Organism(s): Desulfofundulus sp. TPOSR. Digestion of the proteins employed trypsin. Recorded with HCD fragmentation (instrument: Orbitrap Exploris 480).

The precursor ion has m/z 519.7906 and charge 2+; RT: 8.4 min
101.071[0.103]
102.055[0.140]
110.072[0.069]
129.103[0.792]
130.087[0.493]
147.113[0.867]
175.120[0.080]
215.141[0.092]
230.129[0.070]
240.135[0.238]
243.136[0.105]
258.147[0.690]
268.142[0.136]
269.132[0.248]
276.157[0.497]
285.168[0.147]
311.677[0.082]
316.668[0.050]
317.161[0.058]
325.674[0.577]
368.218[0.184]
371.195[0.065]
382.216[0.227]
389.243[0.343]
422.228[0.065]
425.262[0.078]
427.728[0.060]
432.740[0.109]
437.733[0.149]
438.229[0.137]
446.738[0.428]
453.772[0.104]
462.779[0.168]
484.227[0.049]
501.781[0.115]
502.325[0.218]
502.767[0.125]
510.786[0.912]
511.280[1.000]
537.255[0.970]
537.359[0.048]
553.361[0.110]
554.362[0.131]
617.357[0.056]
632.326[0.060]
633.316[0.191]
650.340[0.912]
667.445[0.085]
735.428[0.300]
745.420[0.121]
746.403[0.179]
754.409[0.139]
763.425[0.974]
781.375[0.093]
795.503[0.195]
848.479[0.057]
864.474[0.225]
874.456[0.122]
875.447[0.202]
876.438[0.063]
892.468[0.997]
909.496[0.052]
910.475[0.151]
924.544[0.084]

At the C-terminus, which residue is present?
Residue: lysine (K).

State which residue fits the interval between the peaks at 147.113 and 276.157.
The residue matching the gap of 129.044 is glutamate (E), residue mass 129.043.

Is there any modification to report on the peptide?
Yes, it carries oxidation on M2.

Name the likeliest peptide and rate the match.
KM(+15.99)AGFVLEK
Assignment confidence: 0.90

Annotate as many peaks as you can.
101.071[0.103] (unassigned)
102.055[0.140] (imm. E)
110.072[0.069] (unassigned)
129.103[0.792] (y1-18)
130.087[0.493] (y1-17)
147.113[0.867] (y1)
175.120[0.080] (unassigned)
215.141[0.092] (int LE-28)
230.129[0.070] (unassigned)
240.135[0.238] (unassigned)
243.136[0.105] (int LE)
258.147[0.690] (y2-18)
268.142[0.136] (unassigned)
269.132[0.248] (unassigned)
276.157[0.497] (y2)
285.168[0.147] (unassigned)
311.677[0.082] (unassigned)
316.668[0.050] (b6-18^2+)
317.161[0.058] (b6-17^2+)
325.674[0.577] (b6^2+)
368.218[0.184] (unassigned)
371.195[0.065] (unassigned)
382.216[0.227] (b7^2+)
389.243[0.343] (y3)
422.228[0.065] (unassigned)
425.262[0.078] (unassigned)
427.728[0.060] (unassigned)
432.740[0.109] (unassigned)
437.733[0.149] (b8-18^2+)
438.229[0.137] (b8-17^2+)
446.738[0.428] (b8^2+)
453.772[0.104] (unassigned)
462.779[0.168] (unassigned)
484.227[0.049] (unassigned)
501.781[0.115] (unassigned)
502.325[0.218] (unassigned)
502.767[0.125] (unassigned)
510.786[0.912] (precursor-18^2+)
511.280[1.000] (precursor-17^2+)
537.255[0.970] (unassigned)
537.359[0.048] (unassigned)
553.361[0.110] (unassigned)
554.362[0.131] (unassigned)
617.357[0.056] (unassigned)
632.326[0.060] (b6-18)
633.316[0.191] (b6-17)
650.340[0.912] (b6)
667.445[0.085] (unassigned)
735.428[0.300] (a7)
745.420[0.121] (b7-18)
746.403[0.179] (b7-17)
754.409[0.139] (unassigned)
763.425[0.974] (b7)
781.375[0.093] (unassigned)
795.503[0.195] (unassigned)
848.479[0.057] (unassigned)
864.474[0.225] (a8)
874.456[0.122] (b8-18)
875.447[0.202] (b8-17)
876.438[0.063] (unassigned)
892.468[0.997] (b8)
909.496[0.052] (unassigned)
910.475[0.151] (y8)
924.544[0.084] (unassigned)

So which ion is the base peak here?
It is precursor-17^2+ at m/z 511.280: the whole peptide after loss of ammonia.

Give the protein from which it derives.
Uma2 family endonuclease (GFC01_02595, A0A6N7INJ3, Desulfofundulus thermobenzoicus), residues 56 to 64 (not unique: other genes encoding it, 1).

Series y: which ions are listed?
y1, y2, y3 and y8.